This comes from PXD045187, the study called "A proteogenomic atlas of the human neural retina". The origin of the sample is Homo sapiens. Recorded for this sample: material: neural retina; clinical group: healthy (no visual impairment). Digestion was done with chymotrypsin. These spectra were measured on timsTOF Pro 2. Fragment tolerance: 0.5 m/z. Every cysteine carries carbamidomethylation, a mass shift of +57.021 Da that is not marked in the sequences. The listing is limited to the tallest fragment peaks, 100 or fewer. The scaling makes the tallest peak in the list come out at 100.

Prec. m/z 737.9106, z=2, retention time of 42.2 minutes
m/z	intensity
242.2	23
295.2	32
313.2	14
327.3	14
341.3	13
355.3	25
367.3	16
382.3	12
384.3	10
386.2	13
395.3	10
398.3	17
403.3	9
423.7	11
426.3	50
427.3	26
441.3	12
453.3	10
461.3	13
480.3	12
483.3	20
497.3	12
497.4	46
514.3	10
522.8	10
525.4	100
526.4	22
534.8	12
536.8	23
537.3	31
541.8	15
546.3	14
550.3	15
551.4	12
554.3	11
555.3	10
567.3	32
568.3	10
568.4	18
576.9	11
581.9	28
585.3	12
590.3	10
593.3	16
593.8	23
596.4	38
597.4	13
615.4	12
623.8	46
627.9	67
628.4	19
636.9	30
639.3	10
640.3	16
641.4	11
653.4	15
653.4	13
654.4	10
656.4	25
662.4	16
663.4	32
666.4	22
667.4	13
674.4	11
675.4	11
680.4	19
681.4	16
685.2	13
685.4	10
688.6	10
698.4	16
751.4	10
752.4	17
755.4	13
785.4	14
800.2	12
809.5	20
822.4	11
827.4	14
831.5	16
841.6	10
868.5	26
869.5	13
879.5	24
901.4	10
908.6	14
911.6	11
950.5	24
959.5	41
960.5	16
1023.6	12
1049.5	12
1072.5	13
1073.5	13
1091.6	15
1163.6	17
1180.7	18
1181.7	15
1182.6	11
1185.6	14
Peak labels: 295.2 y2; 453.3 y4; 567.3 y5; 666.4 y6; 822.4 y8; 879.5 y9; 950.5 y10; 1049.5 y11; 242.2 b3; 355.3 b4; 426.3 b5; 525.4 b6; 596.4 b7; 653.4 b8; 809.5 b10; 908.6 b11; 1180.7 b14; 550.3 y5-NH3; 1091.6 b13-H2O; 1163.6 b14-NH3; 327.3 a4; 398.3 a5; 497.4 a6; 526.4 b6 isotope; 568.3 y5 isotope; 597.4 b7 isotope; 1181.7 b14 isotope
Top hit: GLALAVAGGVVNSALY (strong)
PTMs: none; Error: -8.5 ppm; Matched intensity: 36%; Bonds covered: 10 of 15; Stretches of unproven order: G1-A3, G9-V10, S13-A14, L15-Y16